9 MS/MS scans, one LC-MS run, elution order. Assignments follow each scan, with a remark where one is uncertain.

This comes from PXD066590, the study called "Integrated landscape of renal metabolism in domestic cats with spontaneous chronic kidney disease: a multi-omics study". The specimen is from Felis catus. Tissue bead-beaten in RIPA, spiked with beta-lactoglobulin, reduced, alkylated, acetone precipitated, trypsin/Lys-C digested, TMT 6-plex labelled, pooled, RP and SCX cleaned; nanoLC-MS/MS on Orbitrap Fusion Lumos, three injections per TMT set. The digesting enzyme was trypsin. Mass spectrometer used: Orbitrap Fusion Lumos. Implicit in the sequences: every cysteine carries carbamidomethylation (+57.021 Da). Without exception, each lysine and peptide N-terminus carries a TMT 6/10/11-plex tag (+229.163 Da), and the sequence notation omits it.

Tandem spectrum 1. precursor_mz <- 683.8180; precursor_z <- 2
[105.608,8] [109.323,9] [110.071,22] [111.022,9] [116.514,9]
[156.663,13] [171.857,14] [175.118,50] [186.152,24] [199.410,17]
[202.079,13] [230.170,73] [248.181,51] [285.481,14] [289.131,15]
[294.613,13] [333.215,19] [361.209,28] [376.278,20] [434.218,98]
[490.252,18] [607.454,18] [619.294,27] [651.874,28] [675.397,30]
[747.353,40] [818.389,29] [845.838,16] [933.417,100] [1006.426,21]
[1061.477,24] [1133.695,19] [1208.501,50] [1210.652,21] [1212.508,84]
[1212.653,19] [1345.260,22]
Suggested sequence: MEEQADQMR - firm, 99%
Share of listed intensity explained: 50%
Bond coverage: 8 of 8
Residues the ladder does not order: none
Marked peaks: y_1 = 175.12, cleaved tag = 230.17, y_2-17 = 289.13, a_1 = 333.22, b_1 = 361.21, y_3 = 434.22, b_2 = 490.25, b_3 = 619.29, b_4 = 747.35, b_5 = 818.39, b_6 = 933.42, y_8 = 1006.43, b_7 = 1061.48

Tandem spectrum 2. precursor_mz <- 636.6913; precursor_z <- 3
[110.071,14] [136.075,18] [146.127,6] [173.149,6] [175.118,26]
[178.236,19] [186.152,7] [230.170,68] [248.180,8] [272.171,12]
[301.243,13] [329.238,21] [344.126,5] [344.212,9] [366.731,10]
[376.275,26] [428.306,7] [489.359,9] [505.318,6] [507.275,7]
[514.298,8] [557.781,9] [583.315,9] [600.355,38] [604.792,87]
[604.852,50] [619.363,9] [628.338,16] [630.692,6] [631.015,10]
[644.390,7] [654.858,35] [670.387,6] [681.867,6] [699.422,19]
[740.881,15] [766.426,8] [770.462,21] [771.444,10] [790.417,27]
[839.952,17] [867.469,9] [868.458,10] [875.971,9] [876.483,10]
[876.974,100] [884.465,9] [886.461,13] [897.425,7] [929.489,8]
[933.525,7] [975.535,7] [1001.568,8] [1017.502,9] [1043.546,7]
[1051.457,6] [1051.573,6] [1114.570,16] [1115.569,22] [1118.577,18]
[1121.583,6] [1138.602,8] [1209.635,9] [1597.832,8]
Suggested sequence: VVGDVAYNEAKER - firm, 99%
Share of listed intensity explained: 38%
Bond coverage: 8 of 12
Residues the ladder does not order: G3-D4, N8-E9, A10-E12
Marked peaks: Imm-Y = 136.08, y_1 = 175.12, cleaved tag = 230.17, a_1 = 301.24, b_1 = 329.24, y_4^2 = 366.73, b_2 = 428.31, b_4 = 600.36, p-18^3 = 630.69, p-17^3 = 631.02, y_3-17 = 644.39, y_9^2 = 654.86, b_5 = 699.42, y_11^2 = 740.88, b_6 = 770.46, y_12^2 = 790.42, b_12^2 = 867.47, b_7 = 933.53, y_6 = 975.54, y_7-17 = 1121.58, y_7 = 1138.60, y_8 = 1209.64

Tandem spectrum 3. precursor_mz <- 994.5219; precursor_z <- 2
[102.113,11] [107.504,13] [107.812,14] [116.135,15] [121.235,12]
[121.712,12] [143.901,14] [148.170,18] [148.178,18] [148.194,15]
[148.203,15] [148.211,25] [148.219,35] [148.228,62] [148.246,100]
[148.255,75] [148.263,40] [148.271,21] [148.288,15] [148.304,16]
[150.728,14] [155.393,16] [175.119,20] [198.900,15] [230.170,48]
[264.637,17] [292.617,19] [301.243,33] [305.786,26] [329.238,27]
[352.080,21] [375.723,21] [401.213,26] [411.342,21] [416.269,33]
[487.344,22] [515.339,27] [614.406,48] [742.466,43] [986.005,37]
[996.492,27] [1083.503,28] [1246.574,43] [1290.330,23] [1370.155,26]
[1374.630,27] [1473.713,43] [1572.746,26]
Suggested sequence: VSVVQYSGPGQQQPER - firm, 99%
Share of listed intensity explained: 42%
Bond coverage: 9 of 15
Residues the ladder does not order: G8-Q13, P14-E15
Marked peaks: y_1 = 175.12, cleaved tag = 230.17, a_1 = 301.24, b_1 = 329.24, y_3 = 401.21, b_2 = 416.27, a_3 = 487.34, b_3 = 515.34, b_4 = 614.41, b_5 = 742.47, p-17^2 = 986.01, y_9 = 996.49, y_10 = 1083.50, y_11 = 1246.57, y_12 = 1374.63, y_13 = 1473.71, y_14 = 1572.75

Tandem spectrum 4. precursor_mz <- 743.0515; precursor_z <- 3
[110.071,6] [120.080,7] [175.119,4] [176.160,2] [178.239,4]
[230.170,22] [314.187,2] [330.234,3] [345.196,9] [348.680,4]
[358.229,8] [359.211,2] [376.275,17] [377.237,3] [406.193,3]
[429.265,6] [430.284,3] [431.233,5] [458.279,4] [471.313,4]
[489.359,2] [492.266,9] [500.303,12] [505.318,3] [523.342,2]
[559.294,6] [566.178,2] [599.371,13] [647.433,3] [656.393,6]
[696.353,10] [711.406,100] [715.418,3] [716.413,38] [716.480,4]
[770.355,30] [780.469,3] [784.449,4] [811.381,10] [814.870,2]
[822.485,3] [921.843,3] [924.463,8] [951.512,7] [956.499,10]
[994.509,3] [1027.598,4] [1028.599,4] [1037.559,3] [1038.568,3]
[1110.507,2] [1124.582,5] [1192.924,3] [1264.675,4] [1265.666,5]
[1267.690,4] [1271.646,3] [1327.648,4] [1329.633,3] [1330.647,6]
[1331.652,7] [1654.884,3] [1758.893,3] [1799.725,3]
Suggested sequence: QAAVGQGDFSLLDHQGQAR - firm, 99%
Share of listed intensity explained: 32%
Bond coverage: 14 of 18
Residues the ladder does not order: G7-D8, S10-L11, G16-A18
Marked peaks: Imm-H = 110.07, Imm-F = 120.08, y_1 = 175.12, cleaved tag = 230.17, a_1 = 330.23, y_6^2 = 348.68, b_1 = 358.23, y_7^2 = 406.19, b_2 = 429.27, y_4 = 431.23, b_3 = 500.30, y_5 = 559.29, b_4 = 599.37, b_5 = 656.39, y_6 = 696.35, b_6 = 784.45, y_7 = 811.38, y_8 = 924.46, b_8 = 956.50, y_10 = 1124.58, y_11 = 1271.65

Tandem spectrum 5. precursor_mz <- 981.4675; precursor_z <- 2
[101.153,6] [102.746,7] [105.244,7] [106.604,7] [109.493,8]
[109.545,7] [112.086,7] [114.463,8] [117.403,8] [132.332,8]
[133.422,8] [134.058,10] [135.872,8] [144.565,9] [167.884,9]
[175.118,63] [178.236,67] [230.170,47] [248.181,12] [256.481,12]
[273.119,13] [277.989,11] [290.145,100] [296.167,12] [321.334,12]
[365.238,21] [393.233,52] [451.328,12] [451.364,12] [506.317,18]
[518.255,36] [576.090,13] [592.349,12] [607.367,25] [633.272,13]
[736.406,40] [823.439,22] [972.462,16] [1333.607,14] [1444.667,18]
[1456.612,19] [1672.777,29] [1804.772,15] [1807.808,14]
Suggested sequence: YLTESYGTGQDIDDR - firm, 99%
Share of listed intensity explained: 61%
Bond coverage: 8 of 14
Residues the ladder does not order: Y6-D11, I12-D13
Marked peaks: Imm-R-17 = 112.09, y_1 = 175.12, cleaved tag = 230.17, y_2-17 = 273.12, y_2 = 290.15, a_1 = 365.24, b_1 = 393.23, b_2 = 506.32, y_4 = 518.26, b_3 = 607.37, b_4 = 736.41, b_5 = 823.44, p-18^2 = 972.46, b_11 = 1444.67, y_13 = 1456.61, b_13 = 1672.78

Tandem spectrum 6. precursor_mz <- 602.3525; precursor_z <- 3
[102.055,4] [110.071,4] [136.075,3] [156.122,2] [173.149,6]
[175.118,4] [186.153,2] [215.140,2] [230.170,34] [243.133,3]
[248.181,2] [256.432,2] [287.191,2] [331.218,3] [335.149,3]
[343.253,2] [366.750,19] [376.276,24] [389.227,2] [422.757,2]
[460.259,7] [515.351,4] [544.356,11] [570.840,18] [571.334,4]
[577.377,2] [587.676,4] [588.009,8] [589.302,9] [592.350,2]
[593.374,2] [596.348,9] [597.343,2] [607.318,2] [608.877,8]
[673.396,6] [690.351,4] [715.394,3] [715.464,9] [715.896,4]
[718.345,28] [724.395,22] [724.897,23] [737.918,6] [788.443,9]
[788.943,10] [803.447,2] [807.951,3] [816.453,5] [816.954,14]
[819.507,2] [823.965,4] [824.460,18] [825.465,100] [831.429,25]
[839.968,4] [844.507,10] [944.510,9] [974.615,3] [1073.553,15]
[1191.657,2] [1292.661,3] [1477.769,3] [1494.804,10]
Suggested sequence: TEEELLEISRK - firm, 99%
Share of listed intensity explained: 45%
Bond coverage: 8 of 10
Residues the ladder does not order: I8-R10
Marked peaks: Imm-E = 102.06, cleaved tag = 230.17, b_1 = 331.22, y_4^2 = 366.75, y_1 = 376.28, y_5-17^2 = 422.76, b_2 = 460.26, y_2-17 = 515.35, y_7^2 = 544.36, b_3 = 589.30, p-18^3 = 596.35, y_8^2 = 608.88, y_9^2 = 673.40, a_4 = 690.35, b_10^2 = 715.39, y_4-17 = 715.46, b_10^2 iso1 = 715.90, b_4 = 718.35, y_10^2 = 737.92, b_5 = 831.43, y_5-17 = 844.51, b_6 = 944.51, y_6 = 974.62, b_7 = 1073.55

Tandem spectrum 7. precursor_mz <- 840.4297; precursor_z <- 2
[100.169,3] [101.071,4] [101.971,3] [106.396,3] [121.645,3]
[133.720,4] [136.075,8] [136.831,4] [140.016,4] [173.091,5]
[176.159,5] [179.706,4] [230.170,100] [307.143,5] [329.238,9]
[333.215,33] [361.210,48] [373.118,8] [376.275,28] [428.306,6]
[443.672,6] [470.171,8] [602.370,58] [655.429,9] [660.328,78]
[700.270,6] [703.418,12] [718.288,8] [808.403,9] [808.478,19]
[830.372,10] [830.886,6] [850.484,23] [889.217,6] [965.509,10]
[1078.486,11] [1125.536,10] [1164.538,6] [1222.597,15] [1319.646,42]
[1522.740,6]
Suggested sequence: MPPCDFTPEK - firm, 99%
Share of listed intensity explained: 78%
Bond coverage: 8 of 9
Residues the ladder does not order: P8-E9
Marked peaks: cleaved tag = 230.17, a_1 = 333.22, b_1 = 361.21, internal PCD = 373.12, y_1 = 376.28, internal PPCD = 470.17, y_3 = 602.37, y_9^2 = 660.33, y_4 = 703.42, internal PPCDFT = 718.29, b_5 = 830.37, y_5 = 850.48, y_6 = 965.51, b_7 = 1078.49, y_7 = 1125.54, y_8 = 1222.60, y_9 = 1319.65

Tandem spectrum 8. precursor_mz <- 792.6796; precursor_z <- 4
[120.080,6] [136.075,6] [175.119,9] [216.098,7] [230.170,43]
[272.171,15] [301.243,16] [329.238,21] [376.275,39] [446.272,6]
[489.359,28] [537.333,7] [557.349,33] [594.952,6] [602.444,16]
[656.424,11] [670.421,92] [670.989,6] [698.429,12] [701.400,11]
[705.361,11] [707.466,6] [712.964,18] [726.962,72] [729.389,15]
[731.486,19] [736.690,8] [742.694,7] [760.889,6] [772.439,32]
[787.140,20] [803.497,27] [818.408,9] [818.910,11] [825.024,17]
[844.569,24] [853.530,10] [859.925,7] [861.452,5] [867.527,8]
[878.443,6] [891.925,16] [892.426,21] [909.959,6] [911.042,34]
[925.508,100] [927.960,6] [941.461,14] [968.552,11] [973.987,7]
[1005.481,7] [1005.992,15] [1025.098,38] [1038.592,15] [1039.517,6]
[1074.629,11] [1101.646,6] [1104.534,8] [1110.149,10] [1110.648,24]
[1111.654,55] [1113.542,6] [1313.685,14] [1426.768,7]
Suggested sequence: VHAVQCDVRDPEM(ox)VQNTVLELIK - firm, 99%
Share of listed intensity explained: 27%
Bond coverage: 13 of 22
Residues the ladder does not order: H2-A3, V4-D7, V8-D10, P11-E12, N16-V18
Marked peaks: cleaved tag = 230.17, a_1 = 301.24, b_1 = 329.24, y_1 = 376.28, y_2 = 489.36, b_3 = 537.33, b_13^3 = 594.95, y_3 = 602.44, b_10^2 = 705.36, y_4 = 731.49, b_12^2 = 818.41, b_12^2 iso1 = 818.91, y_5 = 844.57, b_13^2 = 891.93, b_13^2 iso1 = 892.43, b_14^2 = 941.46, b_15^2 = 1005.48, b_7 = 1039.52
Looks chimeric with: VLDSGAPIKIPVGPETLGR (3+), giving y_1 = 175.12, y_4 = 446.27, b_3 = 557.35, b_5 = 701.40, y_7 = 729.39, b_6 = 772.44, y_9 = 925.51, y_10 = 1038.59

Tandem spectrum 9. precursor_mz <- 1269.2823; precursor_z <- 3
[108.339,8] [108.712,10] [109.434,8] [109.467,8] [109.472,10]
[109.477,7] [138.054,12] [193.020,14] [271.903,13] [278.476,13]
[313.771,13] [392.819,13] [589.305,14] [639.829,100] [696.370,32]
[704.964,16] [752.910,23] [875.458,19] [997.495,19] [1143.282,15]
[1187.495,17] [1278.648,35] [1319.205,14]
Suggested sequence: REDSVALYDIIMNAGQEEGIDNFGTYAMNALR - tentative, 60%
Marked peaks: b_9^2 = 639.83, b_10^2 = 696.37, b_11^2 = 752.91, b_13^2 = 875.46, b_9 = 1278.65